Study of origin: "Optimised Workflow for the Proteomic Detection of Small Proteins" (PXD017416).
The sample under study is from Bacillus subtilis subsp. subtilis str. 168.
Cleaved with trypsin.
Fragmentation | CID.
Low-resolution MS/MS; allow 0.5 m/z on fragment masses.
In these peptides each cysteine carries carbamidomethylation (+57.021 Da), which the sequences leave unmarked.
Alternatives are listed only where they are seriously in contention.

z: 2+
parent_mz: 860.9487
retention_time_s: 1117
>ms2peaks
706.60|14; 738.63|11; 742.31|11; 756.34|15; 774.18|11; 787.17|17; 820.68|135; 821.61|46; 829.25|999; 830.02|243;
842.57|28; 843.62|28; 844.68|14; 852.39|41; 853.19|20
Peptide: RLVSFAQQQM[+15.9949]GGRVQ (60%)
Fragment assignments: -